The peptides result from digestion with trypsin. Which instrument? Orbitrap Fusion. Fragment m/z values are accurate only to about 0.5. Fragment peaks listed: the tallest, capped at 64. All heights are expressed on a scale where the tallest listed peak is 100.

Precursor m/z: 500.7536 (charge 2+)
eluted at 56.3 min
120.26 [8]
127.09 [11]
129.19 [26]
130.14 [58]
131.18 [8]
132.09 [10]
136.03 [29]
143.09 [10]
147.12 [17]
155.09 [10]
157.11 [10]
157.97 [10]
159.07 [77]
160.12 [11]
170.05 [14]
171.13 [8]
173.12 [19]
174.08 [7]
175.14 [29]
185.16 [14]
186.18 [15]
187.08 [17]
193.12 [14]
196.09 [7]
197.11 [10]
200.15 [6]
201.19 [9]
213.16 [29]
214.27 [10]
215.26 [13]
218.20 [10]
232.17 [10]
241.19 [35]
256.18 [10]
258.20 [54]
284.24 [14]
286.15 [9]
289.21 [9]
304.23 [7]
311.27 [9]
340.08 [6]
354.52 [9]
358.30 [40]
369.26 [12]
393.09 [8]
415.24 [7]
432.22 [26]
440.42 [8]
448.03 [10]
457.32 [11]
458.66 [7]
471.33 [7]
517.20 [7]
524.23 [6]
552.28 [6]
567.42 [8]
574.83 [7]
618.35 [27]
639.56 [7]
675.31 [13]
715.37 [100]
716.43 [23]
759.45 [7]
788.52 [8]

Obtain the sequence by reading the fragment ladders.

The precursor ion at m/z 500.7536 carries charge 2+, so its neutral mass is 999.493 Da.

y fragments, read from the C-terminus, starting with one water and one proton (19.018):
y1 175.14: +156.12 = R
y2 304.23: +129.09 = E
y3 432.22: +127.99 = K/Q
y4 618.35: +186.13 = W
y5 715.37: +97.02 = P
Taking the last y ion from MH+ leaves 285.13 = a gap that fits E + R, or V + W (order open)

The steps fix (285.13 Da)PW(K/Q)ER, where a mass stands for residues that they leave open.

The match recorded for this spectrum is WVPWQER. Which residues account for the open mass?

285.13: WV, 285.148 by calculation
Peptide mass: 999.493 Da (calculated).

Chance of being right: 99%
Assigned peaks:
157.11	y1-H2O+
175.14	y1+
258.20	a2+
286.15	b2+
304.23	y2+
358.30	y5++
415.24	y3-NH3+
432.22	y3+
618.35	y4+
715.37	y5+
716.43	y5+ iso1